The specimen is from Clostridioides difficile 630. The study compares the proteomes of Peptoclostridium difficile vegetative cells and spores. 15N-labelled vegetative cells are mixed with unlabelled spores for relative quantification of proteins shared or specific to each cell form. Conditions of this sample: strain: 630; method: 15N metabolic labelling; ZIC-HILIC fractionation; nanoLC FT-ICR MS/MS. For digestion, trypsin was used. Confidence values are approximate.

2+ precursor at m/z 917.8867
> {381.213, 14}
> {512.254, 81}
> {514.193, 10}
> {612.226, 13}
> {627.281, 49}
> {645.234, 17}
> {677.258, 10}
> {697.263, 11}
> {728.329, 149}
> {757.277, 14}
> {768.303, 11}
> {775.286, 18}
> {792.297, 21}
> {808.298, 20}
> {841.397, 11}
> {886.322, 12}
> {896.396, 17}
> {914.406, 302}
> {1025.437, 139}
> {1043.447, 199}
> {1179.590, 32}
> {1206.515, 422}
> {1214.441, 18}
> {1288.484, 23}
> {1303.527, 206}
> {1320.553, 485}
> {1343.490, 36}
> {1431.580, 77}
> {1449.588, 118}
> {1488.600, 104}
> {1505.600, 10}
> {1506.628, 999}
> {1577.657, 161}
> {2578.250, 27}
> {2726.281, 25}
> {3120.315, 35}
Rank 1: DAAAGENYEWTDMYAK
Probability correct: 99%
Could also be: none close
Molecular formula: C80H111N19O29S; Calculated monoisotopic mass: 1833.7516 Da; Precursor error: +4.0 ppm; Matched intensity: 91%; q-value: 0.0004
Assignments: [(381.213, "y3"), (512.254, "y4"), (627.281, "y5"), (728.329, "y6"), (914.406, "y7"), (1043.447, "y8"), (1206.515, "y9"), (1320.553, "y10"), (1449.588, "y11"), (1506.628, "y12"), (1577.657, "y13"), (896.396, "y7-18"), (1025.437, "y8-18"), (1303.527, "y10-17"), (1431.580, "y11-18"), (1488.600, "y12-18"), (612.226, "b7-17"), (775.286, "b8-17")]